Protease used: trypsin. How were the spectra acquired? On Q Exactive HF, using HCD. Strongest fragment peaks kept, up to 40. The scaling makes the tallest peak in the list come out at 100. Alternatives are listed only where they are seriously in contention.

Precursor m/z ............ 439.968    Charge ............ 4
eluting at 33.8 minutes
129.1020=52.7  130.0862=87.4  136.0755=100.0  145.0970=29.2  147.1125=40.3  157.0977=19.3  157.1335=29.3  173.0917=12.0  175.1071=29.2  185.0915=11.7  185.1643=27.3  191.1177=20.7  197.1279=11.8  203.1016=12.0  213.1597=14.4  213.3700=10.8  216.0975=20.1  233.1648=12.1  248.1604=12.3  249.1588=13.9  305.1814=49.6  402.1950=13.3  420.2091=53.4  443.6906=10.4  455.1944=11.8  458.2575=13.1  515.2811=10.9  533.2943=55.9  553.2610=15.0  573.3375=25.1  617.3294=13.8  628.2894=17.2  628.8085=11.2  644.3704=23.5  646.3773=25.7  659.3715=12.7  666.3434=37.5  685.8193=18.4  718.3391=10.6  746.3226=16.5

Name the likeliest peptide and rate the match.
TTAIDHGDHYILN(deam)GTK, probability 0.99

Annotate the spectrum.
129.10: y1-H2O | 130.09: y1-NH3 | 136.08: Imm-Y | 145.10: int TA-CO | 147.11: y1 | 173.09: int TA | 175.11: a2 | 185.09: b2-H2O | 203.10: b2 | 248.16: y2 | 305.18: y3 | 402.20: y4-H2O | 420.21: y4 | 515.28: y5-H2O | 533.29: y5 | 646.38: y6 | 685.82: y12++

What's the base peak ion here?
Assignment for m/z 136.0755: Imm-Y, i.e. the immonium ion of tyrosine.